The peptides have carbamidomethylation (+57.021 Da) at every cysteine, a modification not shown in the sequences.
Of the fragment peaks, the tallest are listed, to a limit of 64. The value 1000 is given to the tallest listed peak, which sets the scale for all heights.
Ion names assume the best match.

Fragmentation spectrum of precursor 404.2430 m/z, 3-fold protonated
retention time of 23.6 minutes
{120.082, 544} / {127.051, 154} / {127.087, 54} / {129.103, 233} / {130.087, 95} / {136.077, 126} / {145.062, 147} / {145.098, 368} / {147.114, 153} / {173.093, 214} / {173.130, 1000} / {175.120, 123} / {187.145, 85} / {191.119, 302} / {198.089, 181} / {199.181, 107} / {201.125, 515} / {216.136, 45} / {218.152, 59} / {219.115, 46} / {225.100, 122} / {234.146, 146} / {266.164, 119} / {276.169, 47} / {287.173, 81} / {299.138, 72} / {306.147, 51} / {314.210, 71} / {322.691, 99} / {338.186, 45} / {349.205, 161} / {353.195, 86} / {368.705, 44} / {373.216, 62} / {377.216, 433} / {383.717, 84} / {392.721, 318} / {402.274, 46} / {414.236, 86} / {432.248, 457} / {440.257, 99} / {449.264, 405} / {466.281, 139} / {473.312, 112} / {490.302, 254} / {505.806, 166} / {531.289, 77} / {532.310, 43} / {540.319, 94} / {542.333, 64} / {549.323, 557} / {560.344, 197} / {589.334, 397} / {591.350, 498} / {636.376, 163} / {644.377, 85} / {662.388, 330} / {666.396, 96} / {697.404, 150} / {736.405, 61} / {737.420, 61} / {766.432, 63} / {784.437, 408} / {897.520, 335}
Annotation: y1-18 = 129.103, y1-17 = 130.087, y1 = 147.114, a2 = 173.130, b2 = 201.125, y2-18 = 216.136, int. SH = 225.100, y2 = 234.146, int. HK = 266.164, b3 = 314.210, int. LSH = 338.186, y6(2+) = 349.205, int. SHK = 353.195, y7-18(2+) = 383.717, y7(2+) = 392.721, y4-18 = 414.236, y4 = 432.248, y8-18(2+) = 440.257, y8(2+) = 449.264, int. LSHK = 466.281, y9(2+) = 505.806, y10-18(2+) = 540.319, y5-18 = 542.333, y10(2+) = 549.323, y5 = 560.344, y6 = 697.404, y7-18 = 766.432, y7 = 784.437, y8 = 897.520
Leading candidate: ISILSHKPTSK, 0.99
Calculated mass: 1209.7081 Da
Precursor error: -0.8 ppm
Intensity explained: 53%
Backbone bonds with an ion: 9 of 10
Precursor neutral mass: 1209.707 Da

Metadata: The peptides come from proteins digested with trypsin. Instrument: Orbitrap Exploris 480 (fragmentation by HCD).